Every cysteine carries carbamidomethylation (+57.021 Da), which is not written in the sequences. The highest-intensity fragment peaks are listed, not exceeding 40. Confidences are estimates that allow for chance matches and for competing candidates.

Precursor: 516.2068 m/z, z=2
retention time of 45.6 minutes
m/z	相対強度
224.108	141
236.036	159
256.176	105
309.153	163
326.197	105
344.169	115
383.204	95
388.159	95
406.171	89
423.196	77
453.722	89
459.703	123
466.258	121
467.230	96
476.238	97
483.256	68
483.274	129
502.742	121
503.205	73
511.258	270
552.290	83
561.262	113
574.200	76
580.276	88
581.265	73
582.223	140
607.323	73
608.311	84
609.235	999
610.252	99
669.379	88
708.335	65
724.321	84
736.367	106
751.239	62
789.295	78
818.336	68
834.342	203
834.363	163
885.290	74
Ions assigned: 423.196 [y3 +M[+15.9949]EK]; 607.323 [y5 +LA]; 736.367 [y6 +E]; 609.235 [b5]; 406.171 [y3-NH3]; 511.258 [b5-H3PO4]; 467.230 [precursor-H3PO4++]
Assignment: S[+79.9663]QELAM[+15.9949]EK [95%]
Modified residues: phosphorylation on S1 and oxidation on M6 | Formula: C38H67N10O19PS | Theoretical neutral mass: 1030.4042 Da | Share of listed intensity explained: 33% | Cleavages seen: 3 of 7 | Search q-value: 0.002 | Organism: Homo sapiens | Precursor neutral mass: 1030.399 Da

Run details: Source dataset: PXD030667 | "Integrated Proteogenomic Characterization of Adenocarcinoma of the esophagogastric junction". Organism of origin: Homo sapiens. Enzymatic digestion was performed using trypsin. Spectra from autoflex.